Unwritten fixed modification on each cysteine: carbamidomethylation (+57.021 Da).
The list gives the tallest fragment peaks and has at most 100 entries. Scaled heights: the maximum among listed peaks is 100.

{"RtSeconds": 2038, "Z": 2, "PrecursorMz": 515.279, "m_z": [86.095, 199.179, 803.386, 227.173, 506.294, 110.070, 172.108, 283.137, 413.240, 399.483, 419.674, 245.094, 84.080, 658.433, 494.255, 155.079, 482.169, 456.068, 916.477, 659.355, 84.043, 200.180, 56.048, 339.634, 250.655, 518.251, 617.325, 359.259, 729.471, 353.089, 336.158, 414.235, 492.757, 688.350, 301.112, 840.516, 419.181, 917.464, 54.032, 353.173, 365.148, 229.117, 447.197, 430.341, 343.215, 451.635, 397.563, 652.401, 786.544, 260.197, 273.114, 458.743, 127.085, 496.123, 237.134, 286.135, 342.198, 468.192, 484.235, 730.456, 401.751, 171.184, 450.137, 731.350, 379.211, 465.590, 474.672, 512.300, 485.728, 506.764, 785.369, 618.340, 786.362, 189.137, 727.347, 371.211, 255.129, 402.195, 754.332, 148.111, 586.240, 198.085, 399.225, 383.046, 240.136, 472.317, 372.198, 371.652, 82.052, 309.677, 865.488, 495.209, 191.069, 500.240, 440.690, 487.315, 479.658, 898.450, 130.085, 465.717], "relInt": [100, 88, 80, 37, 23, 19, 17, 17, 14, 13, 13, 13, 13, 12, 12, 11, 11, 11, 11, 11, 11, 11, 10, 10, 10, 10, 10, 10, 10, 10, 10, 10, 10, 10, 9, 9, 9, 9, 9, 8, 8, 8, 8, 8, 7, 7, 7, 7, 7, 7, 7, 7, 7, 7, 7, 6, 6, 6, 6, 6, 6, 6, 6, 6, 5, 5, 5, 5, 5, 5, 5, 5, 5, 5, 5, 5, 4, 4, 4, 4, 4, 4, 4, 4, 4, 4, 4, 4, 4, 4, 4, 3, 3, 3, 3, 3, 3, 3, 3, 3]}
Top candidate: LLDAVENGAK
Est. probability: 0.90
Calculated mass: 1028.5502 Da; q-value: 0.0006; Measured neutral mass: 1028.543 Da; Stretches of unproven order: E6-K10
Assigned peaks:
m/z 518.251: y5
m/z 617.325: y6
m/z 688.350: y7
m/z 803.386: y8
m/z 402.195: y8^2
m/z 916.477: y9
m/z 458.743: y9^2
m/z 227.173: b2
m/z 342.198: b3
m/z 413.240: b4
m/z 512.300: b5
m/z 130.085: y1-17
m/z 500.240: y5-18
m/z 785.369: y8-18
m/z 786.362: y8-17
m/z 898.450: y9-18
m/z 199.179: a2
m/z 506.764: precursor-17^2
m/z 286.135: int DAV
m/z 301.112: int ENG
m/z 84.043: imm(E-18)
m/z 84.080: imm(K-17)
m/z 86.095: imm(L/I)

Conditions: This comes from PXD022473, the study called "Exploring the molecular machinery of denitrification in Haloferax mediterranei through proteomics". The analysed material came from Haloferax mediterranei ATCC 33500. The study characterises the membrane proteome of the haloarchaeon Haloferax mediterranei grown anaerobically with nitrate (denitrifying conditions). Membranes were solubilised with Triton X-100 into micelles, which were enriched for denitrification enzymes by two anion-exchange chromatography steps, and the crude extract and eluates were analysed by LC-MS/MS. Sample conditions: strain: R-4 (ATCC 33500); material: membrane fraction (detergent micelles); genotype: wild type; treatment: anaerobic with 50 mM nitrate (denitrifying); time: 6 days anaerobic incubation; medium: 20% salt water with 0.5% yeast extract; extract: Triton X-100 solubilised membrane proteins; method: reversed-phase peptide LC, positive ESI QTOF, Auto MS/MS. Proteolysis was carried out with trypsin. Note that fragmentation was by CID.